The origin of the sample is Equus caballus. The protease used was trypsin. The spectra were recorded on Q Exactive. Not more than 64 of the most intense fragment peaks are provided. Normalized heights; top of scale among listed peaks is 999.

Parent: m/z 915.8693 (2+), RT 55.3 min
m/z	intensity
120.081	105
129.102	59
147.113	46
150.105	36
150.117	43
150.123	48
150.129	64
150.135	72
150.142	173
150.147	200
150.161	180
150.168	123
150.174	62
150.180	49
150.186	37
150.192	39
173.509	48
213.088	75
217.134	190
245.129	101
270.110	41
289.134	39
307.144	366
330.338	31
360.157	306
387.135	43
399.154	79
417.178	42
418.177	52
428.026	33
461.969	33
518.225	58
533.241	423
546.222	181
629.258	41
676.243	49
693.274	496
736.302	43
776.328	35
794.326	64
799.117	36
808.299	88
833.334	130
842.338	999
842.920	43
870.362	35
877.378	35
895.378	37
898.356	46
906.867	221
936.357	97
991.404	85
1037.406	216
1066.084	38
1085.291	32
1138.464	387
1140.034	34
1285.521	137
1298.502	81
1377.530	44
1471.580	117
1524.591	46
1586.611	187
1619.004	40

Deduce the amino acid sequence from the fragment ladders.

Given a precursor m/z of 915.8693 and a charge of 2+, the neutral mass equals 1829.724 Da.

y ions, from the C-terminus, starting at water plus a proton (19.018):
y1 147.113: +128.095 = K
y2 307.144: +160.031 = C(+57.02)
y4 533.241: +226.097 = tentatively E + P, order unknown
y6 808.299: +275.058 = tentatively C(+57.02) + D, order unknown
y7 936.357: +128.058 = Q
y8 1037.406: +101.049 = T
y10 1285.521: +248.115 = tentatively F + T, order unknown
y12 1471.580: +186.059 = tentatively A + D, or E + G, order unknown
y13 1586.611: +115.031 = D
What is left from the last y ion to MH+: 244.12 = tentatively F + P, or L/I + M, order unknown

The b ladder begins at 1.007 (a proton) and is read from the N-terminus:
b2 245.129: +244.122 = tentatively F + P, or L/I + M, order unknown
b3 360.157: +115.028 = D
b4 417.178: +57.021 = G
b5 546.222: +129.044 = E
b ion 895.378: +349.156 = tentatively W + Y, order unknown
b ion 1138.464: +243.086 = tentatively D + Q, or E + N, or G + W, order unknown
b ion 1298.502: +160.038 = C(+57.02)
b ion 1524.591: +226.089 = tentatively E + P, order unknown
From the end of the b ladder to the whole peptide (MH+, less water): 288.13 = tentatively C(+57.02) + K, order unknown

b 1138.464 plus y 808.299 differs from the neutral mass plus two protons by 115.02 = D

That gives [244.122]DGE[248.115]TQDC[+57.0215][226.089]C[+57.0215]K; these steps do not settle the rest.

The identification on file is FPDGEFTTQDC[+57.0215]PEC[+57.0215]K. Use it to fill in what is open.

- FP: calculated 244.121, observed 244.122
- FT: calculated 248.116, observed 248.115
- PE: calculated 226.095, observed 226.089
Calculated mass 1829.724 Da; observed 1829.724 Da.

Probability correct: 99%
Fragment annotation:
* 120.08 = immonium F
* 129.10 = y1-H2O
* 147.11 = y1
* 213.09 = internal-PD
* 217.13 = a2
* 245.13 = b2
* 270.11 = internal-PDG
* 289.13 = y2-H2O
* 307.14 = y2
* 360.16 = b3
* 387.14 = internal-C[+57.0215]PE
* 399.15 = internal-PDGE
* 417.18 = b4
* 418.18 = y3-H2O
* 518.23 = a5
* 533.24 = y4
* 546.22 = b5
* 676.24 = y5-NH3
* 736.30 = y12 2+
* 776.33 = b7-H2O
* 808.30 = y6
* 833.33 = y14-H2O 2+
* 842.34 = y14 2+
* 877.38 = b8-H2O
* 895.38 = b8
* 906.87 = precursor-H2O 2+
* 936.36 = y7
* 1037.41 = y8
* 1138.46 = b10
* 1285.52 = y10
* 1298.50 = b11
* 1377.53 = b12-H2O
* 1471.58 = y12
* 1524.59 = b13
* 1586.61 = y13